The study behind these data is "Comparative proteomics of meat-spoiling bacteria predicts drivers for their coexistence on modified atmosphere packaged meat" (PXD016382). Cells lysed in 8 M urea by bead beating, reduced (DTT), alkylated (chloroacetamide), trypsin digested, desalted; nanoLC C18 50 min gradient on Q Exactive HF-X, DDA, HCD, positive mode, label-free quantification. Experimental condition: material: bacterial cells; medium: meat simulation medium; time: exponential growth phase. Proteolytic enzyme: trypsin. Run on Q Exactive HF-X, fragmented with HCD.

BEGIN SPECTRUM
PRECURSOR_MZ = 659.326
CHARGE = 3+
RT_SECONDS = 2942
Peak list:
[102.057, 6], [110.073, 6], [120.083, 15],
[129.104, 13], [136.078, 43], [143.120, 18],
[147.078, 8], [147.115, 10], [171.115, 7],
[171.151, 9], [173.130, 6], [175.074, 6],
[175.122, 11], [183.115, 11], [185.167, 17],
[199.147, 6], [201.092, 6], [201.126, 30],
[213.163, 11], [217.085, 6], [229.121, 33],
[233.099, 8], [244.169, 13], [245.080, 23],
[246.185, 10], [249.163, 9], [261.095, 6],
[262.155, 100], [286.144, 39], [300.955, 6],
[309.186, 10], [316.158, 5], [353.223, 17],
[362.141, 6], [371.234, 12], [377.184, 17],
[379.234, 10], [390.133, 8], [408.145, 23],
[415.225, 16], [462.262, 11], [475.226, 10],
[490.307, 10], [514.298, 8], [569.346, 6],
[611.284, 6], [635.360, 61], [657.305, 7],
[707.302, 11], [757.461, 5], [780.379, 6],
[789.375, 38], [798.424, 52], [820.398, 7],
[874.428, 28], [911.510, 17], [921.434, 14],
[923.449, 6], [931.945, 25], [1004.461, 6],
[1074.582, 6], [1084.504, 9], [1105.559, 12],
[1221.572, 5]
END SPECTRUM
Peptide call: IDGIGALDHYTLSQDN[+0.9840]SR (confidence 0.99)
Monoisotopic mass: 1974.9283 Da
Bonds covered: 12 of 17
Neutral mass: 1974.956 Da
What each peak is: 262.16 [y(2)], 136.08 [imm Y], 286.14 [b(3)], 789.38 [y(14)^2], 229.12 [b(2)], 201.13 [a(2)], 874.43 [y(16)^2], 931.95 [y(17)^2], 143.12 [int. GI-CO], 377.18 [y(3)], 921.43 [y(8)], 175.12 [y(1)], 707.30 [y(6)], 1084.50 [y(9)], 171.12 [int. GI], 820.40 [y(7)], 611.28 [y(10)^2], 110.07 [imm H], 1221.57 [y(10)]